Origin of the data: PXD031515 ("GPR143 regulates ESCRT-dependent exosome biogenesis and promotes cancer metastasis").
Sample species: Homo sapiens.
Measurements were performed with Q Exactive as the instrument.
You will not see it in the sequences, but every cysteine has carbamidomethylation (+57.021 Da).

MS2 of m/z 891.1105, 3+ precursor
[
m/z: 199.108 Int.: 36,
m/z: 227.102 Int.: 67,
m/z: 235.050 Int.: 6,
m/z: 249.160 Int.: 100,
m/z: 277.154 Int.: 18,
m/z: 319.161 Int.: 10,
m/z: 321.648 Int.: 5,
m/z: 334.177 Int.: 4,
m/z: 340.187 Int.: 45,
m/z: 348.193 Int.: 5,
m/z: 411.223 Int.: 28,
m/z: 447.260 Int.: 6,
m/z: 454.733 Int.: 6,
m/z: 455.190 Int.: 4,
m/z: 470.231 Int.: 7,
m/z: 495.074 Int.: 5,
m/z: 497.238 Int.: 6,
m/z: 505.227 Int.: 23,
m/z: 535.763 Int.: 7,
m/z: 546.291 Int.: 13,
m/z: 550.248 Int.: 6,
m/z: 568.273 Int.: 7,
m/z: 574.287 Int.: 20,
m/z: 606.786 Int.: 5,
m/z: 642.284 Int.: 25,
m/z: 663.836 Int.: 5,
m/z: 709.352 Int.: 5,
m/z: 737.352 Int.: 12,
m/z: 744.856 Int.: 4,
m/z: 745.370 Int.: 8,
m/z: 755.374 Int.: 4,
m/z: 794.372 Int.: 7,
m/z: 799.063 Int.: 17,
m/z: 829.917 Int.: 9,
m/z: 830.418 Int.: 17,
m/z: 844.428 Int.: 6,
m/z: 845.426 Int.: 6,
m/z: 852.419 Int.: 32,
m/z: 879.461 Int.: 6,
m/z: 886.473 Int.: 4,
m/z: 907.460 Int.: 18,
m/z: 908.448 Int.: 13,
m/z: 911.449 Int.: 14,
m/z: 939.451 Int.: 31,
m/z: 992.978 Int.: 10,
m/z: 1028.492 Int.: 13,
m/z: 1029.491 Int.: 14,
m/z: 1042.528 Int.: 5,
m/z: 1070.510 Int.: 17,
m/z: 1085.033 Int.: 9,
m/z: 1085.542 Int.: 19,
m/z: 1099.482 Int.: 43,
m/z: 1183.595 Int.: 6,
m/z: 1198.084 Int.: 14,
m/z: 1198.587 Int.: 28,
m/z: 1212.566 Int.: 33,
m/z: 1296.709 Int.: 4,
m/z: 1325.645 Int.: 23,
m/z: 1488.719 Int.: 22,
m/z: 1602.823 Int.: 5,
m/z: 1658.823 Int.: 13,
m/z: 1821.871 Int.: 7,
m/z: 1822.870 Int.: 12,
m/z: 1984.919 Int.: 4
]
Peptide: YIPELAYYGLYLLCSPIHGEGDK
Chance of being right: 0.99
Chemical formula: C125H183N27O36S; Precursor mass error: +2.1 ppm; Share of listed intensity explained: 85%; Cleavages seen: 17 of 22; Taxon: Homo sapiens; Neutral mass: 2670.310 Da
Peaks accounted for: 319.161 = y(3); 505.227 = y(5); 642.284 = y(6); 321.648 = y(6)^2; 755.374 = y(7); 852.419 = y(8); 939.451 = y(9); 470.231 = y(9)^2; 1099.482 = y(10); 550.248 = y(10)^2; 1212.566 = y(11); 606.786 = y(11)^2; 1325.645 = y(12); 1488.719 = y(13); 744.856 = y(13)^2; 1658.823 = y(15); 829.917 = y(15)^2; 1821.871 = y(16); 911.449 = y(16)^2; 1984.919 = y(17); 992.978 = y(17)^2; 1028.492 = y(18)^2; 1085.033 = y(19)^2; 1198.084 = y(21)^2; 799.063 = y(21)^3; 277.154 = b(2); 1070.510 = b(9); 1183.595 = b(10); 737.352 = y(7)-H2O; 249.160 = a(2); 1042.528 = a(9); 199.108 = internal PE-CO; 227.102 = internal PE; 334.177 = internal YGL; 340.187 = internal IPE; 348.193 = internal LAY; 411.223 = internal PELA; 447.260 = internal GLYL; 455.190 = internal AYYG; 497.238 = internal YYGL; 574.287 = internal PELAY; 830.418 = y(15)^2 M+1; 1085.542 = y(19)^2 M+1; 1198.587 = y(21)^2 M+1; 1822.870 = y(16) M+1